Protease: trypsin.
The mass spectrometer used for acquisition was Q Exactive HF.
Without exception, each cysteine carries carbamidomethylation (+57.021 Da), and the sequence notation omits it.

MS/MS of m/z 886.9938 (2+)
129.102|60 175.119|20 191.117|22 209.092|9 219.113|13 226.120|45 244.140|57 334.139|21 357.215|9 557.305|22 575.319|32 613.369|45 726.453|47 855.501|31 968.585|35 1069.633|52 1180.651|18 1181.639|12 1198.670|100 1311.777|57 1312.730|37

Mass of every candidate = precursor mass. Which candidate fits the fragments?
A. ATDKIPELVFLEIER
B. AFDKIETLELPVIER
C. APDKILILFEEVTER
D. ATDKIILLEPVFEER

Chosen: B (AFDKIETLELPVIER). How many b and y ions match? 1 for A, 11 for B, 1 for C and 1 for D.

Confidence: almost certain, 99%
Interpreted peaks: 175.119: y1, 191.117: a2, 219.113: b2, 334.139: b3, 357.215: internal DKI, 557.305: b5-18, 575.319: b5, 613.369: y5, 726.453: y6, 855.501: y7, 968.585: y8, 1069.633: y9, 1180.651: y10-18, 1181.639: y10-17, 1198.670: y10, 1311.777: y11